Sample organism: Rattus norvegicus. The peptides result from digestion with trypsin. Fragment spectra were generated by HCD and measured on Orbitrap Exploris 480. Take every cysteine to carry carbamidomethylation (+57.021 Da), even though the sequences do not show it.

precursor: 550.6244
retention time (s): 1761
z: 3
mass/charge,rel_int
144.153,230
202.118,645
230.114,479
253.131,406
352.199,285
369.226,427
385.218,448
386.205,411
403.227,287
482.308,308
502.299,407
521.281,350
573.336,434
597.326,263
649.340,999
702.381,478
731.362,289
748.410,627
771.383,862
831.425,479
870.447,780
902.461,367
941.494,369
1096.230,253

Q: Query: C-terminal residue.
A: The residue is lysine (K).

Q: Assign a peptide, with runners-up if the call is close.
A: LQHAAQVAEEAVQQK
Confidence: very strong, 99%

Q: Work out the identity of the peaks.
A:
y3^2+: 202.118
y3-H2O: 385.218
y3-NH3: 386.205
y3: 403.227
y4: 502.299
b5: 521.281
y5: 573.336
b6: 649.340
y6: 702.381
b7: 748.410
y7: 831.425
y8: 902.461

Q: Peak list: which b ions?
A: b5, b6 and b7.

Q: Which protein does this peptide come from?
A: Coiled-coil domain containing 177 (Ccdc177, D4A8V2), residues 591 to 605.

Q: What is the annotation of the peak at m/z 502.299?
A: Identity of m/z 502.299: y4 - the last 4 residues (VQQK), charge 1+.

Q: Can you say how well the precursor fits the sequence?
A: The computed m/z is 550.6250; the error is therefore -1.2 ppm.